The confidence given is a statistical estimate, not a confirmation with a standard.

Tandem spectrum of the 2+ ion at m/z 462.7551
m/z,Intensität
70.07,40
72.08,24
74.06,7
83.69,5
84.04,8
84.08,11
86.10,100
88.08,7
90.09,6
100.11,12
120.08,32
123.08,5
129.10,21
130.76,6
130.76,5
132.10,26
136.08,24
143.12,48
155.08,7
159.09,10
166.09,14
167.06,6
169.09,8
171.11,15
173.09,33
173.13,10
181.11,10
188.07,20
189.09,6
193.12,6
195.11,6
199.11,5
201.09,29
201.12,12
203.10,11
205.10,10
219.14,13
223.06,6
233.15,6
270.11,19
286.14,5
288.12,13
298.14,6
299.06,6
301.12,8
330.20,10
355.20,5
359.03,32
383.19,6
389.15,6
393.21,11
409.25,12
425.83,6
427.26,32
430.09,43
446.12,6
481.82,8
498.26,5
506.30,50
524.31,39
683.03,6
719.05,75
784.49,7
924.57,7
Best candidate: AESLPPPTL
Confidence: very strong
Chemical formula: C42H69N9O14
Calculated mass: 923.4964 Da
Share of listed intensity explained: 42%
Measured neutral mass: 923.496 Da
Residues the ladder does not order: A1-E2
Annotated peaks: 86.10 L/I immonium | 506.30 y5-18 | 70.07 P immonium | 524.31 y5 | 173.09 a2 | 427.26 y4 | 201.09 b2 | 132.10 y1 | 270.11 b3-18 | 288.12 b3 | 409.25 y4-18 | 393.21 internal-PPPT | 330.20 y3 | 84.04 E-18 immonium | 74.06 T immonium | 233.15 y2 | 383.19 b4-18 | 498.26 b5

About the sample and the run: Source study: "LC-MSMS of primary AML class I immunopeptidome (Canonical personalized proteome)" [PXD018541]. The sample under study is from Homo sapiens. The sample: material: xenograft tumor from NSG mouse; clinical group: acute myeloid leukemia; extract: MHC class I peptides. The peptides went into the measurement without being digested by a protease. Data acquired on Q Exactive HF.